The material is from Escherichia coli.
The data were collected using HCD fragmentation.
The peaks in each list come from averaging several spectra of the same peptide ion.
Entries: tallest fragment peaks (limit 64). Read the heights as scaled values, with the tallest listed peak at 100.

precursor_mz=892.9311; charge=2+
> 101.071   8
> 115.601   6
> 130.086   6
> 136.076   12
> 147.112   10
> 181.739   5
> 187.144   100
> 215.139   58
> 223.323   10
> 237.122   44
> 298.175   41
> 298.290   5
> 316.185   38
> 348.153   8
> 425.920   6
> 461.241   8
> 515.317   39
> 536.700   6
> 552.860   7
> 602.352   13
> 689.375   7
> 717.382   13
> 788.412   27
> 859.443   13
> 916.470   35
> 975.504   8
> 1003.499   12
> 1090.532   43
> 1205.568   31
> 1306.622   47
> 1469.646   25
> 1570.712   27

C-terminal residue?
Lysine, i.e. K.

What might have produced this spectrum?
TITYTDSSGAAS[Formyl]SPTAVK, very likely

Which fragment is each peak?
130.086 → y1-NH3
136.076 → Imm-Y
147.112 → y1
187.144 → a2
215.139 → b2
298.175 → b3-H2O
316.185 → b3
461.241 → b4-H2O
515.317 → y5
602.352 → y6
717.382 → y7
788.412 → y8
859.443 → y9
916.470 → y10
1003.499 → y11
1090.532 → y12
1205.568 → y13
1306.622 → y14
1469.646 → y15
1570.712 → y16